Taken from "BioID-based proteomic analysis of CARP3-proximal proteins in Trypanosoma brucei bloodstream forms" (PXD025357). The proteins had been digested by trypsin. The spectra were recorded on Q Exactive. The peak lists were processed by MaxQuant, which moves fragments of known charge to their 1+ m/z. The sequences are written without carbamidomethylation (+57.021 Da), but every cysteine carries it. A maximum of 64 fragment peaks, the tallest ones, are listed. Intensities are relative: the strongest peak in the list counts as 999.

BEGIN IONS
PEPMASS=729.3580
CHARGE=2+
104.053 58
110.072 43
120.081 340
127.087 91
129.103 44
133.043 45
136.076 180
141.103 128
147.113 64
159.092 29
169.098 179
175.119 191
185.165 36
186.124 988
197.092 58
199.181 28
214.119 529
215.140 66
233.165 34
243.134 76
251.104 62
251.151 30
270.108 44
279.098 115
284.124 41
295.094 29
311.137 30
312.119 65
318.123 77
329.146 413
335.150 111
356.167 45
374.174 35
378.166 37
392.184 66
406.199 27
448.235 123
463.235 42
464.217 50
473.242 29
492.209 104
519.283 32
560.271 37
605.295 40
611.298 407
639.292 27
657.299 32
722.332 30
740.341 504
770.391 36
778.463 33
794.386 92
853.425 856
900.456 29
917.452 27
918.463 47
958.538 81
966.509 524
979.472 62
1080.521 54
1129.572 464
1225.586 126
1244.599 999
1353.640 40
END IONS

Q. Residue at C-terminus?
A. R = arginine.

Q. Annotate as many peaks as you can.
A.
| m/z | ion |
|---|---|
| 133.04 | C(cam) immonium |
| 136.08 | Y immonium |
| 175.12 | y1 |
| 186.12 | a2 |
| 197.09 | b2-17 |
| 214.12 | b2 |
| 215.14 | int(LE-28) |
| 243.13 | int(LE) |
| 251.10 | int(DY-28) |
| 279.10 | int(DY) |
| 311.14 | b3-18 |
| 312.12 | b3-17 |
| 318.12 | y2-17 |
| 329.15 | b3 |
| 335.15 | y2 |
| 378.17 | int(VDY) |
| 392.18 | int(DYL) |
| 406.20 | int(LEY) |
| 448.24 | y3 |
| 464.22 | a4 |
| 492.21 | b4 |
| 519.28 | int(YLLE) |
| 605.30 | b5 |
| 611.30 | y4 |
| 722.33 | y5-18 |
| 740.34 | y5 |
| 853.43 | y6 |
| 966.51 | y7 |
| 1129.57 | y8 |
| 1244.60 | y9 |

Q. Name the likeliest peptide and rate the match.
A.
  NVDYLLEYLCR (99%)

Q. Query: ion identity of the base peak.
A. The peak at m/z 1244.599 is assigned to y9, which represents the last 9 residues (DYLLEYLCR), charge 1+.

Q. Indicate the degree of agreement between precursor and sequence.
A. The error is -0.4 ppm relative to the theoretical m/z of 729.3583.

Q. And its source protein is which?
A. protein-synthesizing GTPase (Tb11.01.4830, Q382L1), residues 238 to 248.

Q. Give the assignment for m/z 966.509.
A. That's y7 at m/z 966.509, in other words the last 7 residues (LLEYLCR), charge 1+.